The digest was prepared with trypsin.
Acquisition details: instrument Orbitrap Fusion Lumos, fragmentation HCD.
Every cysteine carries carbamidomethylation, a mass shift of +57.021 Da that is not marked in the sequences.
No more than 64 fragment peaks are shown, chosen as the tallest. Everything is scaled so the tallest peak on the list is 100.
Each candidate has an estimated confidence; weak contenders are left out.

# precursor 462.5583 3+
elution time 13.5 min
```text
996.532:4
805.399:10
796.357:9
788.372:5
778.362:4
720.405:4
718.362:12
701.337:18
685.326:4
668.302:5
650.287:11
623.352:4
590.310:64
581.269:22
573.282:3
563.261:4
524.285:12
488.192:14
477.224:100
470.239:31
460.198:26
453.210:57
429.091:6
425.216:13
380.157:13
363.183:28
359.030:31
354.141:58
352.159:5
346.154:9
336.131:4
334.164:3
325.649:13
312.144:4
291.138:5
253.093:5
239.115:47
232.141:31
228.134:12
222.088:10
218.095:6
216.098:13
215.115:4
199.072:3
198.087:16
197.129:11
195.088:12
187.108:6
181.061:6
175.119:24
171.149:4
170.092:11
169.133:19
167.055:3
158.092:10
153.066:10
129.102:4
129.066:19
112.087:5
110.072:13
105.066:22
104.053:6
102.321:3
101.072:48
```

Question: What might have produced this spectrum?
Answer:
1. THDVQSQLNMGR (prob. 99%)

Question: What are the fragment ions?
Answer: immonium Q = 101.072 | immonium M = 104.053 | immonium H = 110.072 | immonium R-NH3 = 112.087 | y(1)-NH3 = 158.092 | y(1) = 175.119 | internal QS-H2O = 198.087 | y(2)-NH3 = 215.115 | internal QS = 216.098 | internal VQ = 228.134 | y(2) = 232.141 | b(2) = 239.115 | internal HD = 253.093 | b(5)^2+ = 291.138 | b(6)-H2O^2+ = 325.649 | b(3)-H2O = 336.131 | y(3)-NH3 = 346.154 | internal HDV = 352.159 | b(3) = 354.141 | y(3) = 363.183 | a(4) = 425.216 | b(4) = 453.210 | y(4)-NH3 = 460.198 | y(4) = 477.224 | b(5)-H2O = 563.261 | y(5)-NH3 = 573.282 | b(5) = 581.269 | y(5) = 590.310 | b(6)-H2O = 650.287 | b(6) = 668.302 | y(6)-NH3 = 701.337 | y(6) = 718.362 | y(7)-NH3 = 788.372 | b(7) = 796.357 | y(7) = 805.399

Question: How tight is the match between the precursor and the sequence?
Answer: The calculated m/z is 462.5579, so the error is +1.0 ppm.